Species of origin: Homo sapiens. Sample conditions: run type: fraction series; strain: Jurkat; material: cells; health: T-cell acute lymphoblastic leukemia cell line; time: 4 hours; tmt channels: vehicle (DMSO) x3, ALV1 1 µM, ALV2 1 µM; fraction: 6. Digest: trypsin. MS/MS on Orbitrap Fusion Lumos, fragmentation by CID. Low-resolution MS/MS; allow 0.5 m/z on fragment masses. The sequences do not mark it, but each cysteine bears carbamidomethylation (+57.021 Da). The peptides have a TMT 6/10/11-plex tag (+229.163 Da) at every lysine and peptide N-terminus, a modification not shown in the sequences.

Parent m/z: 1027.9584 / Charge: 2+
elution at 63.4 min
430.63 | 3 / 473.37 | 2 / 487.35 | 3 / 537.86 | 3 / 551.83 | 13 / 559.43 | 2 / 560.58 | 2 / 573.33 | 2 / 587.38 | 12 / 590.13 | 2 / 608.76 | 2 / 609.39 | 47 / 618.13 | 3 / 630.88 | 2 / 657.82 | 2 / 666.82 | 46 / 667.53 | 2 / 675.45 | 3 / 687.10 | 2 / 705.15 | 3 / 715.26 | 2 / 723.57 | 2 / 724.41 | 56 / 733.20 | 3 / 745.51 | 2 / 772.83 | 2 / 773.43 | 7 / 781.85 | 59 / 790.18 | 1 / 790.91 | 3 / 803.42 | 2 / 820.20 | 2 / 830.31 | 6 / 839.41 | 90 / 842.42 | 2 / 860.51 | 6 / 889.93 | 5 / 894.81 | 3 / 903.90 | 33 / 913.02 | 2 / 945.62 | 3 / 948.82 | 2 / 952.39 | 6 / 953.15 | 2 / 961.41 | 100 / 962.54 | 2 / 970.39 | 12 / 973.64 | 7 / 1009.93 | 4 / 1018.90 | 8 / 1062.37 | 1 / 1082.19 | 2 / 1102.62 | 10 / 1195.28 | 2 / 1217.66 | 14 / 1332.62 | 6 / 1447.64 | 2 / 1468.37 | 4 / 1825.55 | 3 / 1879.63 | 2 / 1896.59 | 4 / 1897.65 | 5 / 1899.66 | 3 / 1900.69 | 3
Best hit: KWSLEDDDDDEDD
Conf.: 0.99
Calculated mass: 2053.9006 Da; Protein: Probable ATP-dependent RNA helicase DDX46 (DDX46, Q7L014); Organism: Homo sapiens; Peptide ends: one end was not made by the enzyme
Fragment ions: y9+ = 1082.19 | y10+ = 1195.28 | y12+ = 1468.37 | b1+ = 587.38 | b2+ = 773.43 | b3+ = 860.51 | b4+ = 973.64 | b5+ = 1102.62 | b6+ = 1217.66 | b6++ = 609.39 | b7+ = 1332.62 | b7++ = 666.82 | b8+ = 1447.64 | b8++ = 724.41 | b9++ = 781.85 | b10++ = 839.41 | b11++ = 903.90 | b12++ = 961.41 | y5-H2O+ = 590.13 | y6-H2O+ = 705.15 | y7-H2O+ = 820.20 | b3-H2O+ = 842.42 | a1+ = 559.43 | a2+ = 745.51 | a4+ = 945.62 | prec-H2O++ = 1018.90